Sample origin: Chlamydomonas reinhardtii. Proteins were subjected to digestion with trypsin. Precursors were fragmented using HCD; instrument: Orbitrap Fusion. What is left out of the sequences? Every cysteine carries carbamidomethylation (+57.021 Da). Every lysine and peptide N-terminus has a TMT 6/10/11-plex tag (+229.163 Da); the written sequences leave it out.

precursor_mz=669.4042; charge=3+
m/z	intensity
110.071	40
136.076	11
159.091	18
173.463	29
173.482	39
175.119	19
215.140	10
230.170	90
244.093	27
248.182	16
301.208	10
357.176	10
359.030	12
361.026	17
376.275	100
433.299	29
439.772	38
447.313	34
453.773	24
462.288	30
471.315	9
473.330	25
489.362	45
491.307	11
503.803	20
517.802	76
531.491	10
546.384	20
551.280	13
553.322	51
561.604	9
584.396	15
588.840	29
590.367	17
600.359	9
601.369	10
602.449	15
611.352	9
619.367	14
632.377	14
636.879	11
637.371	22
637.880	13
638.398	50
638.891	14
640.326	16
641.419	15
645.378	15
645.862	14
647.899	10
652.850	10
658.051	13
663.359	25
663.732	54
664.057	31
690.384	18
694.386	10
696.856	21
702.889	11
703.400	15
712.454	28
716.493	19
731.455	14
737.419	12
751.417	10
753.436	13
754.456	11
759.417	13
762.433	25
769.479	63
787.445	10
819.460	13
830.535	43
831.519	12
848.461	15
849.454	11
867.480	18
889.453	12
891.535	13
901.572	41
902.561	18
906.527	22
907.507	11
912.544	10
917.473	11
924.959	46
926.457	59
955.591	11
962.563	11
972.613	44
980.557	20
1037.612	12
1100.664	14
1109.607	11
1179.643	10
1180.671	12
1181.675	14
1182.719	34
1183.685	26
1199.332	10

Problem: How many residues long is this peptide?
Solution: 16 residues long.

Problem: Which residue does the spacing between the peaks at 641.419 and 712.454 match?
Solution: It works out to 71.035, which fits alanine (A) (residue mass 71.037).

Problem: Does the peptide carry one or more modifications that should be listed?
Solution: The answer is no.

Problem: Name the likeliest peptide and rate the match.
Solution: AVAIGAGHQAANNLLK, very high, 99%

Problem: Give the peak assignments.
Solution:
376.275,y1
489.362,y2
602.449,y3
716.493,y4
830.535,y5
901.572,y6
972.613,y7
1100.664,y8
619.367,y9++
301.208,b1
471.315,b3
584.396,b4
641.419,b5
712.454,b6
769.479,b7
906.527,b8
453.773,b8++
517.802,b9++
553.322,b10++
588.840,b11++
645.862,b12++
702.889,b13++
759.417,b14++
955.591,y7-NH3
703.400,y12-NH3++
663.732,p-NH3+++
110.071,immonium H
230.170,whole tag

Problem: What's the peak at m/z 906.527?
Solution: m/z 906.527 is labelled b8, which refers to the first 8 residues (AVAIGAGH), charge 1+.